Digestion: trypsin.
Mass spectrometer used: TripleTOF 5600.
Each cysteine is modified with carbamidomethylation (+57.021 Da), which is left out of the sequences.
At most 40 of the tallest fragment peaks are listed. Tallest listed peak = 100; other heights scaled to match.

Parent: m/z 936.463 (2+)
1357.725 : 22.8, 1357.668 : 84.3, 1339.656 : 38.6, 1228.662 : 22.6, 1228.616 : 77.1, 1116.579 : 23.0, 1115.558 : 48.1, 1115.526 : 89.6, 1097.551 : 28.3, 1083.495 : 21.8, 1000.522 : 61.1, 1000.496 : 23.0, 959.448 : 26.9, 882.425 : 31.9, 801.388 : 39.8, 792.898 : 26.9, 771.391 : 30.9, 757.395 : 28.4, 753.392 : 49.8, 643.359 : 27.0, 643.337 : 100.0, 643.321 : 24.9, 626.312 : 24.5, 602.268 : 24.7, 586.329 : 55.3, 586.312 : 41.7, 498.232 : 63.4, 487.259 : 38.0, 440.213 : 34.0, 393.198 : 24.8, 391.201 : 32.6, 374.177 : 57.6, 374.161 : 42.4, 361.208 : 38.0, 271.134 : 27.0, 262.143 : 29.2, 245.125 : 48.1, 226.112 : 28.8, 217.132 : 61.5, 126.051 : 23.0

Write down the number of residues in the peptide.
It has 17 residues.

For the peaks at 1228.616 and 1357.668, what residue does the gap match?
The gap equals 129.052 and corresponds to glutamate (E), which has a residue mass of 129.043.

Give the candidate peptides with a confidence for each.
VGNPFELDTQQGPQVDK - 0.99

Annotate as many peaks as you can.
262.143 [y2], 361.208 [y3], 586.312 [y5], 643.337 [y6], 771.391 [y7], 1000.496 [y9], 1115.526 [y10], 1228.616 [y11], 1357.668 [y12], 801.388 [y14²⁺], 271.134 [b3], 757.395 [b7], 626.312 [y6-NH3], 753.392 [y7-H2O], 882.425 [y8-NH3], 1339.656 [y12-H2O], 498.232 [b5-NH3], 1083.495 [b10-H2O], 217.132 [int(PF-CO)], 245.125 [int(PF)], 440.213 [int(PQVD)]